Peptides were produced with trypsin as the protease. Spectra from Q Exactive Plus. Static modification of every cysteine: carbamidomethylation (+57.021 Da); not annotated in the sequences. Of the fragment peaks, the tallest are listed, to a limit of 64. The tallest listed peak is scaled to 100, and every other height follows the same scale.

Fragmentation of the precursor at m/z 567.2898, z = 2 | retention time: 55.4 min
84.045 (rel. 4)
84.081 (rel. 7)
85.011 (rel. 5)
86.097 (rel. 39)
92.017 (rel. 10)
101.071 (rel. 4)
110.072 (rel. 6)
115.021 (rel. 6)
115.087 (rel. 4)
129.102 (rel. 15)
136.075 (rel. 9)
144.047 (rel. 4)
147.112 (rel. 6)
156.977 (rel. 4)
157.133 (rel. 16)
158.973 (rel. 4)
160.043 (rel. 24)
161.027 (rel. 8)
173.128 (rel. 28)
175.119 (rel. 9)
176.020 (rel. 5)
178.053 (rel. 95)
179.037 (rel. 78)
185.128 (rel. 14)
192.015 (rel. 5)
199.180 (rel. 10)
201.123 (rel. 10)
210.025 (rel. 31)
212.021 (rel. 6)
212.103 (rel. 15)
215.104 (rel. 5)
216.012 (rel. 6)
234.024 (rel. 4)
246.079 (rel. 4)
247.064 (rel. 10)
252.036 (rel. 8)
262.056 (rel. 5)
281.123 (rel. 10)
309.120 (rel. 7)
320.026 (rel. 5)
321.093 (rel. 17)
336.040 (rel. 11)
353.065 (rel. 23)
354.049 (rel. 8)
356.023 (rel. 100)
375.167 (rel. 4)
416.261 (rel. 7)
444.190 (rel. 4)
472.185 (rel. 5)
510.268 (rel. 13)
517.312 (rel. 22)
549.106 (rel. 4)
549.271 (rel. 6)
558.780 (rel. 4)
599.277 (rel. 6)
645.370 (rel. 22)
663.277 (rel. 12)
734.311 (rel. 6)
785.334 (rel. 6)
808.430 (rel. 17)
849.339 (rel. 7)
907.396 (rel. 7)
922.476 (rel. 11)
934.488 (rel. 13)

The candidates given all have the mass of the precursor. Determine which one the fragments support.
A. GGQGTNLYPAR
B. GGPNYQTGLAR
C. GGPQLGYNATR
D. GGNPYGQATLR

Option: B; peptide: GGPNYQTGLAR.

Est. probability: 0.99
Peak labels:
86.097	immonium L/I
645.370	y6
517.312	y5
808.430	y7
212.103	b3
510.268	y9(2+)
922.476	y8
136.075	immonium Y
175.119	y1
309.120	b4-NH3
416.261	y4
472.185	b5-NH3
101.071	immonium Q
558.780	p-NH3(2+)
375.167	internal PNY
84.045	immonium Q-NH3